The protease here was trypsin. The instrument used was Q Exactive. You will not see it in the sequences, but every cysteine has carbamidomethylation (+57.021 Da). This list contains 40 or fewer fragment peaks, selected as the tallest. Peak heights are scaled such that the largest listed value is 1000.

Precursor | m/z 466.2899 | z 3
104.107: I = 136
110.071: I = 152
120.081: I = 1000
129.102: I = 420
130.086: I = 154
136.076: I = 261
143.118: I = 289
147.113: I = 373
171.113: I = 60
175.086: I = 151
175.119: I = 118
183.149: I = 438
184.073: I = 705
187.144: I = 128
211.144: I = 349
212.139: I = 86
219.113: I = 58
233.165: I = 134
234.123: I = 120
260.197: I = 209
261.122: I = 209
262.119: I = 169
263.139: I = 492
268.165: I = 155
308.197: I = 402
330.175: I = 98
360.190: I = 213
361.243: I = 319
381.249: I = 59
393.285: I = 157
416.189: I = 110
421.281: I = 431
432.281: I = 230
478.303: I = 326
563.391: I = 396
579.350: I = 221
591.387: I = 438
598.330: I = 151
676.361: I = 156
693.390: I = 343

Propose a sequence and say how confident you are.
LPPLLGINFATLK
Confidence: 98%

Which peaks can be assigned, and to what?
y1 147.113, y2 260.197, y3 361.243, y4 432.281, y5 579.350, y6 693.390, b2 211.144, b3 308.197, b4 421.281, b6 591.387, y1-H2O 129.102, y1-NH3 130.086, y6-NH3 676.361, a2 183.149, a4 393.285, a6 563.391, int(LG-CO) 143.118, int(LG) 171.113, int(FA) 219.113, int(NF-CO) 234.123, int(NF) 262.119, int(PLLG) 381.249, int(PPLLG) 478.303, Imm-F 120.081

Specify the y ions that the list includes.
y1, y2, y3, y4, y5 and y6.

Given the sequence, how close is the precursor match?
We calculate m/z 466.2903, so the error is -0.8 ppm.